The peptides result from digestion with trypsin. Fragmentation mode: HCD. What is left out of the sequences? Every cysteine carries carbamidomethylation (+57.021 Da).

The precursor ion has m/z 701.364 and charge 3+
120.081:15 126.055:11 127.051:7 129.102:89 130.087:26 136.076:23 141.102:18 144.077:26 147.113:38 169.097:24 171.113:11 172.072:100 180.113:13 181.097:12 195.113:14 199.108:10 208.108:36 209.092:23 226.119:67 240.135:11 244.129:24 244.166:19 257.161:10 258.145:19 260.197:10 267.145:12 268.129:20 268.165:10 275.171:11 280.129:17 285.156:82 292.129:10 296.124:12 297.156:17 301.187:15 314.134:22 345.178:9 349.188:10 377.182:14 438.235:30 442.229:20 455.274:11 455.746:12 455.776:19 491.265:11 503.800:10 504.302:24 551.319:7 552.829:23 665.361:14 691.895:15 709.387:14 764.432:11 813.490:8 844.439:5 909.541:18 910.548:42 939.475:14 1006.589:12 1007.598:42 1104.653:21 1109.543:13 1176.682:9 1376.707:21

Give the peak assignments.
y1 147.113
y2 275.171
y3 438.235
y4 551.319
y5 665.361
y6 764.432
y9 1109.543
y12 1376.707
b2 172.072
b3 285.156
y1-H2O 129.102
y1-NH3 130.087
y2-NH3 258.145
b3-H2O 267.145
b3-NH3 268.129
a2 144.077
a3 257.161
int. GLP 268.165
int. PTD-H2O 296.124
int. PTD 314.134
int. TDK 345.178
int. PTDK 442.229
immonium Y 136.076

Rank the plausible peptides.
NGLPTDKPAVTEDVNIYQK
Posterior probability: 0.99
Apparently also in the isolation window: QPAPPPPLEAAALK/2 at m/z 700.40, with b2 226.119, y2 260.197, b3 297.156, b5 491.265, y9 909.541, y10 1006.589